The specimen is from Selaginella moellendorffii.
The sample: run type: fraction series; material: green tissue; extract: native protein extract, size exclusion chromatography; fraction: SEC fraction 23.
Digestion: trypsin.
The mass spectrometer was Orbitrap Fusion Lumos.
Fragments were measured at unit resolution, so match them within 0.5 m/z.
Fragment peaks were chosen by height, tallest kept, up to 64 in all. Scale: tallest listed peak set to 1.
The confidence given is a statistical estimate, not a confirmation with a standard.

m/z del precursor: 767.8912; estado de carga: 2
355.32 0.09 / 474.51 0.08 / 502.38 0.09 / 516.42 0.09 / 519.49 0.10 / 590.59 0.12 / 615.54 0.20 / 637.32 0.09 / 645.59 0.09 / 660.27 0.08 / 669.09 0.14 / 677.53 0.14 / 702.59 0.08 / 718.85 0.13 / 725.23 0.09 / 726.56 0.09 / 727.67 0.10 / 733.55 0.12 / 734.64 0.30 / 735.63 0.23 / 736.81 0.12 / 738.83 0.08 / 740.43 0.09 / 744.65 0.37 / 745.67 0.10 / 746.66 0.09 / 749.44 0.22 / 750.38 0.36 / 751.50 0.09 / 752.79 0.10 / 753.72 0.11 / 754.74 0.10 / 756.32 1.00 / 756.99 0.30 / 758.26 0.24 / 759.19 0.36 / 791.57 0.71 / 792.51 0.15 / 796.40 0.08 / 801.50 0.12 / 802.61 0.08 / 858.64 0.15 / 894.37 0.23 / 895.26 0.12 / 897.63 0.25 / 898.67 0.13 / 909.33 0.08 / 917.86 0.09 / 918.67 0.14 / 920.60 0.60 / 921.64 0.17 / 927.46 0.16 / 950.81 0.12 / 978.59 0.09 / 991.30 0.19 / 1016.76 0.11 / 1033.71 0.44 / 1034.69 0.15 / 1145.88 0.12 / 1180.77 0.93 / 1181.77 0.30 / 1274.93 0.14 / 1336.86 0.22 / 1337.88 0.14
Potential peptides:
  VVGVFLEGGSAEENK - 0.99
Mods: none; Elemental formula: C67H107N17O24; Error: +0.2 ppm; Share of listed intensity explained: 55%; Bond coverage: 12 of 14; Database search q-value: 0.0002; Residues whose order the peaks leave open: G3-V4, N14-K15
Ions assigned:
- 355.32: b4
- 474.51: a5
- 502.38: y4-NH3 or b5
- 519.49: y4
- 590.59: y5
- 615.54: b6
- 660.27: y13-H2O^2
- 669.09: y13^2
- 677.53: y6
- 718.85: y14^2
- 726.56: b7-H2O
- 734.64: y7
- 744.65: b7
- 745.67: b7 iso1
- 759.19: prec-H2O^2
- 791.57: y8
- 792.51: y8 iso1
- 801.50: b8
- 858.64: b9
- 920.60: y9
- 921.64: y9 iso1
- 1016.76: b11
- 1033.71: y10
- 1034.69: y10 iso1
- 1145.88: b12
- 1180.77: y11
- 1181.77: y11 iso1
- 1274.93: b13
- 1336.86: y13
- 1337.88: y13 iso1